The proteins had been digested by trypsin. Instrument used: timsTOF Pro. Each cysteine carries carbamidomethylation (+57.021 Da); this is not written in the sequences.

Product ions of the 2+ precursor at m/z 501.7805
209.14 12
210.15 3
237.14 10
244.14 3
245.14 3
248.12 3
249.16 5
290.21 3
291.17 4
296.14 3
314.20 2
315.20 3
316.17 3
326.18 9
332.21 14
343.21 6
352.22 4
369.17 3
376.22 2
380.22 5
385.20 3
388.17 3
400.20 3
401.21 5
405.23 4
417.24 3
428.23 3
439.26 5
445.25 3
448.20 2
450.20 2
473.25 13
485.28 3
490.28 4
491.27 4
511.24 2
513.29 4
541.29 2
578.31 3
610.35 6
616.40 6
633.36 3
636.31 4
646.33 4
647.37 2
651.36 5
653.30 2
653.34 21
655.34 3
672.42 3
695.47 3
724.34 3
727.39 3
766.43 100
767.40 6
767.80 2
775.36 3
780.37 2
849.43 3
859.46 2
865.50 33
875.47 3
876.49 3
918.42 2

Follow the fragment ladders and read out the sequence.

Precursor m/z 501.7805, charge 2+, neutral mass 1001.546 Da.

y series, read from the C-terminus, beginning at water plus a proton (19.018):
y(n) 343.21: +324.19 = an unread stretch
y(n) 490.28: +147.07 = F
y(n) 653.34: +163.06 = Y
y(n) 766.43: +113.09 = L/I
y(n) 865.50: +99.07 = V
Remainder from the last y ion to MH+: 137.05 = H

b ions read from the N-terminal end; the starting point is a proton (1.007):
b2 237.14: +236.13 = maybe H + V; order not shown
b4 513.29: +276.15 = maybe L/I + Y; order not shown

Together the steps give HVLYF(324.19 Da), with each open stretch written as its mass. Each L may be isoleucine.

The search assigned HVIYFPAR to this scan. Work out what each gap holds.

The gap of 324.19 is PAR, calculated 324.191.
Its calculated mass is 1001.545 Da, and the precursor gives 1001.546.

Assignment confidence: 0.99
Assigned peaks: 766.43 is y6, 865.50 is y7, 653.34 is y5, 332.21 is b3-18, 473.25 is y4-17, 209.14 is a2, 237.14 is b2, 326.18 is y3-17, 343.21 is y3, 490.28 is y4, 513.29 is b4, 636.31 is y5-17, 316.17 is internal FPA, 376.22 is internal VIY